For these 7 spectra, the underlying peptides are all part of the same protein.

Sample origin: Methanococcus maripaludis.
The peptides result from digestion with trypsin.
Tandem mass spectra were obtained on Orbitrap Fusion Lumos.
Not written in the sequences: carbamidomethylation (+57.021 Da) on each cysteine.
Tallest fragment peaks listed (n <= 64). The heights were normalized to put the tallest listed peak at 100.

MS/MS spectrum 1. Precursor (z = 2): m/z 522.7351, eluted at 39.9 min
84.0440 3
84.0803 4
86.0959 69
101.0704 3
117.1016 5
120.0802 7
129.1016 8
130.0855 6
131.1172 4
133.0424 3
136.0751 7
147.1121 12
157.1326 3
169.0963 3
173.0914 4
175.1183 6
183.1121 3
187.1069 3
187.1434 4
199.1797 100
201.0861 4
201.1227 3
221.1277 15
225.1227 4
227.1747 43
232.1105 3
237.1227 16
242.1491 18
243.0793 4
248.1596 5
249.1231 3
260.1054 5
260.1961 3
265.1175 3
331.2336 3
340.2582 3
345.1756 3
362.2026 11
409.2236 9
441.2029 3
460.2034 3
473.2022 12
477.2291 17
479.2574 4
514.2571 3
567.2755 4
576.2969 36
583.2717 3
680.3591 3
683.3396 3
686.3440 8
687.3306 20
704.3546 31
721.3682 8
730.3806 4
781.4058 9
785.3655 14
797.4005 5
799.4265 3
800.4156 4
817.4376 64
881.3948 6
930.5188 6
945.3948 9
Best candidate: VCCM[Oxidation]FALK
Probability: 99%
Not ruled out: -
Marked peaks: 84.0803 is Imm-K-NH3, 86.0959 is Imm-L/I, 120.0802 is Imm-F, 129.1016 is y1-H2O, 130.0855 is y1-NH3, 133.0424 is Imm-C(cam), 147.1121 is y1, 232.1105 is a2, 260.1054 is b2, 260.1961 is y2, 331.2336 is y3, 441.2029 is y7-CH4SO++, 473.2022 is y7++, 721.3682 is y6-CH4SO, 785.3655 is y6, 881.3948 is y7-CH4SO, 945.3948 is y7

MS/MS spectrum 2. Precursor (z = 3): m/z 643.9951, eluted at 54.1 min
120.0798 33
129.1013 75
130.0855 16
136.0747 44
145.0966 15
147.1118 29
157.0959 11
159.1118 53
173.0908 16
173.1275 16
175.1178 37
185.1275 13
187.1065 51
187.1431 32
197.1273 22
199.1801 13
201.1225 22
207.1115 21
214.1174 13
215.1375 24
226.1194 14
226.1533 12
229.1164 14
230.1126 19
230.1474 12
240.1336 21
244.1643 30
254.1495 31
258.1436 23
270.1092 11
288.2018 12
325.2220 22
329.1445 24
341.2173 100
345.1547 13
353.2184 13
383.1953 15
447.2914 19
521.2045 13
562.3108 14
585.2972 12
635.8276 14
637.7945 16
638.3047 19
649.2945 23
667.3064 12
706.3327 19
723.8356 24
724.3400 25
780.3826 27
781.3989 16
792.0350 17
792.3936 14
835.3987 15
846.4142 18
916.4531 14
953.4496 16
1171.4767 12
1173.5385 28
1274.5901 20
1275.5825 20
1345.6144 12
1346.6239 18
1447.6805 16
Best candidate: VGTIITATGYDEFDATKK
Probability: 99%
Not ruled out: -
Marked peaks: 120.0798 is Imm-F, 129.1013 is a2, 130.0855 is y1-NH3, 136.0747 is Imm-Y, 147.1118 is y1, 157.0959 is b2, 230.1126 is ATG internal, 230.1474 is a3, 240.1336 is b3-H2O, 258.1436 is b3, 353.2184 is b4-H2O, 447.2914 is y4, 562.3108 is y5, 637.7945 is y11++, 723.8356 is y13++, 724.3400 is y13++ iso1, 780.3826 is y14++, 953.4496 is y8, 1173.5385 is y10, 1274.5901 is y11, 1275.5825 is y11 iso1, 1345.6144 is y12, 1346.6239 is y12 iso1

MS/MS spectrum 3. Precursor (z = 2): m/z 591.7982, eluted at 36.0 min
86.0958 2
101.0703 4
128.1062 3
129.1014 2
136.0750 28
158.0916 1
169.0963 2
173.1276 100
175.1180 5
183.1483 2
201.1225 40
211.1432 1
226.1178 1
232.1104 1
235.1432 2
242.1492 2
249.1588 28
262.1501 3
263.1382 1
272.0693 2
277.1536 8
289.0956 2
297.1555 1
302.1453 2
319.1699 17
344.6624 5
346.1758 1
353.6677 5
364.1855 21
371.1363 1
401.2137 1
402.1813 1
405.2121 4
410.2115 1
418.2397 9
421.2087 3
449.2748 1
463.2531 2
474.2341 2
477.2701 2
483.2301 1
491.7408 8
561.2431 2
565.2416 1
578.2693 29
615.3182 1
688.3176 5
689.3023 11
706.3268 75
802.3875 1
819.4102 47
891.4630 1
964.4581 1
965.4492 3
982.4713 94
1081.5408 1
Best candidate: TVYIQCVGSR
Probability: 99%
Not ruled out: -
Marked peaks: 86.0958 is Imm-L/I, 101.0703 is Imm-Q, 136.0750 is Imm-Y, 158.0916 is y1-NH3, 173.1276 is a2, 175.1180 is y1, 201.1225 is b2, 235.1432 is VY-CO internal, 242.1492 is IQ internal, 249.1588 is YI-CO internal, 262.1501 is y2, 263.1382 is VY internal, 277.1536 is YI internal, 289.0956 is QC internal, 302.1453 is y3-NH3, 319.1699 is y3, 344.6624 is y6-H2O++, 346.1758 is b3-H2O, 353.6677 is y6++, 364.1855 is b3, 401.2137 is y4-NH3, 402.1813 is IQC internal, 405.2121 is YIQ internal, 410.2115 is y7++, 418.2397 is y4, 449.2748 is a4, 477.2701 is b4, 483.2301 is y8-NH3++, 491.7408 is y8++, 561.2431 is y5-NH3, 565.2416 is YIQC internal, 578.2693 is y5, 688.3176 is y6-H2O, 689.3023 is y6-NH3, 706.3268 is y6, 802.3875 is y7-NH3, 819.4102 is y7, 964.4581 is y8-H2O, 965.4492 is y8-NH3, 982.4713 is y8, 1081.5408 is y9

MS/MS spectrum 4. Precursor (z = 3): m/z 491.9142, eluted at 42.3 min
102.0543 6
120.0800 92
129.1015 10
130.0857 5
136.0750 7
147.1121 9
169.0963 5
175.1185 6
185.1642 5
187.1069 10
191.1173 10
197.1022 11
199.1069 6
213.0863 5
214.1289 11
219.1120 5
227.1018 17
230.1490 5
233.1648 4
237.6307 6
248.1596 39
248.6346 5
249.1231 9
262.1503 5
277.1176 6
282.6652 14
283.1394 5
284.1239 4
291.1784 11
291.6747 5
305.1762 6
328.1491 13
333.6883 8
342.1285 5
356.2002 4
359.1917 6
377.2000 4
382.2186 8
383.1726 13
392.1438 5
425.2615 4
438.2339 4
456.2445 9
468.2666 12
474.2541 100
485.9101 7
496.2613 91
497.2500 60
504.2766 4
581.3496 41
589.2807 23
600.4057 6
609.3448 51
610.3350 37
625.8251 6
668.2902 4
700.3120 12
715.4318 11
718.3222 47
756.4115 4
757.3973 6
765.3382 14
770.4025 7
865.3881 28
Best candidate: GRPANIFEDPETK
Probability: 99%
Not ruled out: -
Marked peaks: 102.0543 is Imm-E, 120.0800 is Imm-F, 129.1015 is y1-H2O, 130.0857 is y1-NH3, 147.1121 is y1, 169.0963 is PA internal, 197.1022 is b2-NH3, 199.1069 is PE-CO internal, 213.0863 is DP internal, 214.1289 is b2, 227.1018 is PE internal, 230.1490 is y2-H2O, 237.6307 is y4++, 248.1596 is y2, 248.6346 is b5++, 249.1231 is FE-CO internal, 277.1176 is FE internal, 283.1394 is PAN internal, 305.1762 is b6++, 328.1491 is PET internal, 342.1285 is EDP internal, 359.1917 is y3-H2O, 377.2000 is y3, 382.2186 is b4, 392.1438 is FED internal, 456.2445 is y4-H2O, 468.2666 is a5, 474.2541 is y4, 485.9101 is p-H2O+++, 496.2613 is b5, 581.3496 is a6, 589.2807 is y5, 609.3448 is b6, 700.3120 is y6-H2O, 718.3222 is y6, 756.4115 is b7, 865.3881 is y7

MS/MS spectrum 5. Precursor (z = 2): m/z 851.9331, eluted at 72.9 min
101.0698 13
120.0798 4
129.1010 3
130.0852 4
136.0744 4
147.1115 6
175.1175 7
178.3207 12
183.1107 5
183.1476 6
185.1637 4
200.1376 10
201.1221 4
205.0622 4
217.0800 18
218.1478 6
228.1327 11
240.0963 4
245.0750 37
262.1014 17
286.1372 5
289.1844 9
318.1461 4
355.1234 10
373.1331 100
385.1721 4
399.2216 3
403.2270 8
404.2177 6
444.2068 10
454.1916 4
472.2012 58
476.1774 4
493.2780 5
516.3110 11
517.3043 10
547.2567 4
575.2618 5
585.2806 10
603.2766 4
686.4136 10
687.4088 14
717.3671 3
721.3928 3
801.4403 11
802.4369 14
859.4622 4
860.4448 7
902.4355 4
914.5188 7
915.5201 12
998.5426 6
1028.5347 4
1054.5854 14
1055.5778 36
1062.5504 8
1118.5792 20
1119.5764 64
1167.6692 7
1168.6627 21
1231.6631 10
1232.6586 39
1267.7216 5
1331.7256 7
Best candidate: DEQVIGM[Oxidation]IDGILNAAK
Probability: 99%
Not ruled out: -
Marked peaks: 101.0698 is Imm-Q, 129.1010 is y1-H2O, 130.0852 is y1-NH3, 147.1115 is y1, 200.1376 is y2-H2O, 201.1221 is y2-NH3, 205.0622 is GM[Oxidation] internal, 217.0800 is a2, 218.1478 is y2, 228.1327 is QV internal, 245.0750 is b2, 286.1372 is IDG internal, 289.1844 is y3, 318.1461 is IGM[Oxidation] internal, 355.1234 is b3-H2O, 373.1331 is b3, 399.2216 is IDGI internal, 403.2270 is y4, 444.2068 is a4, 454.1916 is b4-H2O, 472.2012 is b4, 516.3110 is y5, 585.2806 is b5, 686.4136 is y7, 801.4403 is y8, 914.5188 is y9, 1054.5854 is y11-CH4SO, 1118.5792 is y11, 1167.6692 is y12-CH4SO, 1231.6631 is y12

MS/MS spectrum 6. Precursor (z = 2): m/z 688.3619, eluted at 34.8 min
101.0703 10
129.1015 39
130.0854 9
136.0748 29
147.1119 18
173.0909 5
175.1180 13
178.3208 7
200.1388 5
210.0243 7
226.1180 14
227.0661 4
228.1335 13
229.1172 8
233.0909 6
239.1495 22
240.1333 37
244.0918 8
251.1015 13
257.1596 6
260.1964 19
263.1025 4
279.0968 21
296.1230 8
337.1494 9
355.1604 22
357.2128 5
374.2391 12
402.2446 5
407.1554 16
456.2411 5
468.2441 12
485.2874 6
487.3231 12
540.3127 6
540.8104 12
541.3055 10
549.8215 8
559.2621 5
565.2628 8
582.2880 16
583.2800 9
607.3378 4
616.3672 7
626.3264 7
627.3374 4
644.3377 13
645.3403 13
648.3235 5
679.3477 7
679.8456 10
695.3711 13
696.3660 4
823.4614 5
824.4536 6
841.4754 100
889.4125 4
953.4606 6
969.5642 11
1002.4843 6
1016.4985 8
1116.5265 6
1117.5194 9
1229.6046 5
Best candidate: YDQKPQELNIK
Probability: 99%
Not ruled out: -
Marked peaks: 101.0703 is Imm-Q, 129.1015 is y1-H2O, 130.0854 is y1-NH3, 136.0748 is Imm-Y, 147.1119 is y1, 200.1388 is LN-CO internal, 226.1180 is PQ internal, 228.1335 is LN internal, 244.0918 is DQ internal, 251.1015 is a2, 257.1596 is QK internal, 260.1964 is y2, 279.0968 is b2, 337.1494 is PQE-H2O internal, 355.1604 is PQE internal, 357.2128 is y3-NH3, 374.2391 is y3, 407.1554 is b3, 468.2441 is PQEL internal, 485.2874 is y8++, 487.3231 is y4, 540.3127 is y9-H2O++, 540.8104 is y9-NH3++, 582.2880 is PQELN internal, 616.3672 is y5, 679.3477 is p-H2O++, 679.8456 is p-NH3++, 695.3711 is PQELNI internal, 823.4614 is y7-H2O, 824.4536 is y7-NH3, 841.4754 is y7, 889.4125 is b7, 969.5642 is y8, 1002.4843 is b8, 1116.5265 is b9, 1229.6046 is b10

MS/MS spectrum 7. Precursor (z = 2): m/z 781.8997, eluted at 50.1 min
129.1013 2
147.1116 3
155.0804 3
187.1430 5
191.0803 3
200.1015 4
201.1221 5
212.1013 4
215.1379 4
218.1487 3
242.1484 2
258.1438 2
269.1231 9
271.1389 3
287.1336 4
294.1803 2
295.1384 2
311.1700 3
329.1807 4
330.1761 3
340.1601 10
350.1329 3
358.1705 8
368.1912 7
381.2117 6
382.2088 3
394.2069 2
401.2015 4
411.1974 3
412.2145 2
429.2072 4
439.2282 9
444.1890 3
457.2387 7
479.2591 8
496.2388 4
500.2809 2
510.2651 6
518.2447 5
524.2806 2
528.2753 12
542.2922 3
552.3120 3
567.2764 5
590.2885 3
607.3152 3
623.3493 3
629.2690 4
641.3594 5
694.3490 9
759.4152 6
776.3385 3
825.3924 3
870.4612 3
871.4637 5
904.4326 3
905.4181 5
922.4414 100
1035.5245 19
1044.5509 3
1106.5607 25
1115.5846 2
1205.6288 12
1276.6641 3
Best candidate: GAASAVAIPMSQGQFK
Probability: 99%
Not ruled out: -
Marked peaks: 129.1013 is y1-H2O, 147.1116 is y1, 200.1015 is b3, 242.1484 is AVA internal, 258.1438 is SAV internal, 269.1231 is b4-H2O, 287.1336 is b4, 294.1803 is y2, 329.1807 is ASAV internal, 330.1761 is a5, 340.1601 is b5-H2O, 358.1705 is b5, 439.2282 is b6-H2O, 444.1890 is PMSQ internal, 457.2387 is b6, 479.2591 is y4, 500.2809 is a7, 510.2651 is b7-H2O, 528.2753 is b7, 590.2885 is y5-NH3, 607.3152 is y5, 623.3493 is b8-H2O, 629.2690 is PMSQGQ internal, 641.3594 is b8, 694.3490 is y6, 825.3924 is y7, 904.4326 is y8-H2O, 905.4181 is y8-NH3, 922.4414 is y8, 1035.5245 is y9, 1106.5607 is y10, 1205.6288 is y11, 1276.6641 is y12

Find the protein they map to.
H(2)/formate:CoB-CoM heterodisulfide,ferredoxin reductase subunit A (hdrA, Q6LWL2).

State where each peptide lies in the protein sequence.
YDQKPQELNIK (310-320), VGTIITATGYDEFDATKK (321-338), TVYIQCVGSR (381-390), VCCMFALK (402-409), GRPANIFEDPETK (455-467), GAASAVAIPMSQGQFK (556-571), DEQVIGMIDGILNAAK (639-654).

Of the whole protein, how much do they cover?
The peptides include 92 of the 658 residues of the protein (14%).